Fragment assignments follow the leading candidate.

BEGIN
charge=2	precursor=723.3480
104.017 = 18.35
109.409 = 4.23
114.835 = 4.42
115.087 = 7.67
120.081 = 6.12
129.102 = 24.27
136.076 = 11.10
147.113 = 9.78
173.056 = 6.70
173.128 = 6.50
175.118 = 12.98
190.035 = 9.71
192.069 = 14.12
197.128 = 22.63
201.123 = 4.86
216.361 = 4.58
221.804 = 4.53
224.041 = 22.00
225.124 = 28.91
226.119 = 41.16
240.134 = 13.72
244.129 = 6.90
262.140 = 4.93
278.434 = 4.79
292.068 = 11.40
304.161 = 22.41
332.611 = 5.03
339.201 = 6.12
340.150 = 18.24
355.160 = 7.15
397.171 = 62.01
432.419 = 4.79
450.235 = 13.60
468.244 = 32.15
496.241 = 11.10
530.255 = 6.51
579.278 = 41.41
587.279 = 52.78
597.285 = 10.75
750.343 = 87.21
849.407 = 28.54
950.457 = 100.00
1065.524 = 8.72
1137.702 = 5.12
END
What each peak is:
y1	175.118
y2	304.161
y4	530.255
y5	587.279
y6	750.343
y7	849.407
y8	950.457
b2	225.124
b3	340.150
b4	397.171
b5	496.241
b6	597.285
b6-H2O	579.278
a2	197.128
a5	468.244
internal DG	173.056
internal VT-CO	173.128
internal VT	201.123
Imm-Y	136.076
Call: (-17.03)-QLDGVTVYGPEER, 99%
Elemental formula: C63H96N16O23; Theoretical neutral mass: 1444.6834 Da; Mass error: -1.4 ppm; Matched intensity: 68%; Bonds covered: 10 of 12; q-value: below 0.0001; Species: Bacillus subtilis; Observed mass: 1444.681 Da

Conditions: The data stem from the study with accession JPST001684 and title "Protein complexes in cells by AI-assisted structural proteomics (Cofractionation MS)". Material from Bacillus subtilis subsp. subtilis str. 168 was analysed. Proteins were cut into peptides with trypsin. Acquisition instrument: Q Exactive.